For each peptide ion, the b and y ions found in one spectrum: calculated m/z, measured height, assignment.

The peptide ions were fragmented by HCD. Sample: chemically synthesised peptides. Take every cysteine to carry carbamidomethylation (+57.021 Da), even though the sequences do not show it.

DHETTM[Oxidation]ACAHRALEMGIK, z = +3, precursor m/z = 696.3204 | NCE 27
147.113 0.10 [y1]
253.093 0.84 [b2]
381.215 0.04 [y7++]
382.136 0.30 [b3]
483.183 0.09 [b4]
752.365 0.11 [y13++]
802.889 0.28 [y14++]
853.413 0.65 [y15++]
914.382 0.05 [b16++]
917.934 1.00 [y16++]
970.924 0.04 [b17++]

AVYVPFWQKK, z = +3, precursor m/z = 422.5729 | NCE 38
147.113 0.51 [y1]
171.113 0.50 [b2]
275.208 0.65 [y2]
368.711 0.06 [y5++]
403.266 0.40 [y3]
417.237 0.55 [y6++]
589.346 1.00 [y4]
736.414 0.82 [y5]
833.467 0.90 [y6]

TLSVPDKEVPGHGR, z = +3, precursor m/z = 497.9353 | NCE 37
175.119 0.08 [y1]
185.103 0.02 [y3++]
215.139 0.22 [b2]
232.140 0.04 [y2]
262.140 0.16 [y5++]
302.171 0.08 [b3]
369.199 0.04 [y3]
426.221 0.13 [y4]
440.243 0.11 [y8++]
497.757 0.06 [y9++]
523.274 1.00 [y5]
546.283 0.35 [y10++]
595.817 0.02 [y11++]
622.342 0.22 [y6]
639.333 0.04 [y12++]
695.875 0.01 [y13++]
751.385 0.21 [y7]
870.457 0.06 [b8]
879.480 0.11 [y8]
994.506 0.07 [y9]
1091.559 0.14 [y10]

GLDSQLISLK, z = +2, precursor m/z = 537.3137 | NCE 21
147.113 0.25 [y1]
171.113 0.52 [b2]
260.197 0.09 [y2]
286.140 0.24 [b3]
347.229 0.45 [y3]
351.231 0.01 [y6++]
373.172 0.09 [b4]
394.747 0.01 [y7++]
452.261 0.14 [y8++]
460.313 0.17 [y4]
501.230 0.07 [b5]
508.803 0.05 [y9++]
573.397 0.26 [y5]
614.314 0.09 [b6]
701.456 0.17 [y6]
727.398 0.13 [b7]
788.488 0.33 [y7]
814.430 0.04 [b8]
903.515 1.00 [y8]
927.515 0.12 [b9]

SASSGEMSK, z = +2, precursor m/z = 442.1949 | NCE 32
147.113 0.10 [y1]
159.076 0.62 [b2]
234.145 0.28 [y2]
246.108 0.06 [b3]
333.140 0.02 [b4]
365.185 0.20 [y3]
494.228 0.06 [y4]
551.249 0.30 [y5]
638.281 0.36 [y6]
725.313 1.00 [y7]
796.351 0.07 [y8]

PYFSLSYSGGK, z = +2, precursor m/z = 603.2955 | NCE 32
147.113 0.03 [y1]
204.134 0.04 [y2]
261.123 0.61 [b2]
261.156 0.12 [y3]
348.188 0.25 [y4]
408.192 0.09 [b3]
473.237 0.01 [y9++]
495.224 0.05 [b4]
511.251 0.16 [y5]
554.769 0.01 [y10++]
598.283 0.35 [y6]
608.308 0.01 [b5]
695.340 0.01 [b6]
711.367 0.18 [y7]
798.399 0.52 [y8]
945.468 1.00 [y9]
1108.531 0.37 [y10]

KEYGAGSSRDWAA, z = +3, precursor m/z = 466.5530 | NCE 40
161.092 0.67 [y2]
211.108 0.03 [b3++]
258.145 0.67 [b2]
421.208 0.32 [b3]
462.198 0.03 [y4]
468.730 0.05 [b9++]
478.230 0.80 [b4]
526.244 1.00 [b10++]
549.267 0.33 [b5]
606.288 0.24 [b6]
618.299 0.07 [y5]
619.283 0.17 [b11++]
654.802 0.04 [b12++]
693.320 0.03 [b7]
705.331 0.32 [y6]
780.352 0.03 [b8]
792.363 0.13 [y7]
849.385 0.11 [y8]
1051.480 0.30 [b10]

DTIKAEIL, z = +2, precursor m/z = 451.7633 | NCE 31
132.102 1.00 [y1]
217.082 0.20 [b2]
245.186 0.11 [y2]
329.674 0.02 [b6++]
330.166 0.07 [b3]
445.266 0.01 [y4]
458.261 0.06 [b4]
529.298 0.20 [b5]
573.361 0.14 [y5]
658.341 0.82 [b6]
686.445 0.13 [y6]
771.425 0.14 [b7]

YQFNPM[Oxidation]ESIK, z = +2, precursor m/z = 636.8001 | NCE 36
147.113 0.18 [y1]
260.197 0.07 [y2]
292.129 1.00 [b2]
347.229 0.21 [y3]
360.683 0.12 [y6++]
439.198 0.08 [b3]
476.271 0.21 [y4]
553.241 0.04 [b4]
623.307 0.07 [y5]
720.360 0.87 [y6]
834.403 0.24 [y7]
981.471 0.41 [y8]
1109.530 0.01 [y9]

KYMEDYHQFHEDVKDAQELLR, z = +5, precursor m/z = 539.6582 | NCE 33
175.119 0.83 [y1]
201.147 0.04 [y3++]
212.107 0.01 [b3++]
288.203 0.67 [y2]
292.166 0.06 [b2]
329.698 0.02 [y5++]
401.287 0.79 [y3]
423.206 0.06 [b3]
460.533 0.03 [b10+++]
484.203 0.07 [b7++]
484.920 0.06 [y12+++]
486.777 0.26 [y8++]
530.330 1.00 [y4]
533.942 0.06 [y13+++]
536.311 0.21 [y9++]
541.889 0.08 [b12+++]
548.232 0.11 [b8++]
552.249 0.06 [b4]
574.912 0.04 [b13+++]
576.629 0.04 [y14+++]
593.825 0.15 [y10++]
622.315 0.24 [y15+++]
655.953 0.03 [b15+++]
658.388 0.22 [y5]
667.276 0.29 [b5]
676.669 0.06 [y16+++]
679.632 0.04 [b16+++]
690.296 0.04 [b10++]
715.012 0.09 [y17+++]
726.876 0.09 [y12++]
729.425 0.20 [y6]
758.026 0.19 [y18+++]
800.410 0.08 [y13++]
801.706 0.10 [y19+++]
812.330 0.08 [b12++]
830.339 0.04 [b6]
844.452 0.28 [y7]
861.865 0.05 [b13++]
864.439 0.04 [y14++]
967.398 0.04 [b7]
972.547 0.06 [y8]

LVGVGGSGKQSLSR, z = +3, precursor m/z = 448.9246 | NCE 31
175.119 0.08 [y1]
213.160 0.14 [b2]
262.151 0.02 [y2]
270.181 0.05 [b3]
375.235 0.01 [y3]
388.225 0.03 [y7++]
431.741 0.05 [y8++]
460.251 0.07 [y9++]
462.267 0.08 [y4]
488.762 0.52 [y10++]
538.296 0.13 [y11++]
566.807 1.00 [y12++]
590.326 0.09 [y5]
616.341 0.25 [y13++]
718.421 0.01 [y6]
775.442 0.05 [y7]
862.474 0.03 [y8]
919.496 0.02 [y9]
976.517 0.12 [y10]

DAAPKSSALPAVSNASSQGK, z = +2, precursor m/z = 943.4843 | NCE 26
187.071 0.02 [b2]
204.134 0.02 [y2]
258.108 0.02 [b3]
419.225 0.03 [y4]
506.257 0.07 [y5]
570.288 0.04 [b6]
657.320 0.02 [b7]
691.337 0.03 [y7]
728.357 0.09 [b8]
778.369 0.15 [y8]
814.934 1.00 [y17++]
841.441 0.34 [b9]
850.452 0.20 [y18++]
870.432 0.03 [b19++]
877.437 0.03 [y9]
885.971 0.28 [y19++]
1045.527 0.79 [y11]
1108.600 0.08 [b12]
1158.611 0.15 [y12]
1229.648 0.06 [y13]
1316.680 0.08 [y14]
1403.713 0.13 [y15]

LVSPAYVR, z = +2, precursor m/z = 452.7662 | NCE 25
175.119 0.03 [y1]
213.160 0.32 [b2]
254.648 0.01 [y4++]
274.187 0.01 [y2]
300.192 0.09 [b3]
303.174 0.28 [y5++]
346.690 0.29 [y6++]
396.224 0.01 [y7++]
437.251 0.05 [y3]
508.288 0.10 [y4]
605.341 0.35 [y5]
692.373 1.00 [y6]
791.441 0.06 [y7]

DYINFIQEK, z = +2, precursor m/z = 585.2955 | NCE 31
147.113 0.07 [y1]
276.155 0.11 [y2]
279.098 0.72 [b2]
392.182 0.09 [b3]
404.214 0.26 [y3]
446.250 0.02 [y7++]
506.225 0.04 [b4]
517.298 0.31 [y4]
653.293 0.06 [b5]
664.366 0.36 [y5]
778.409 1.00 [y6]
891.493 0.56 [y7]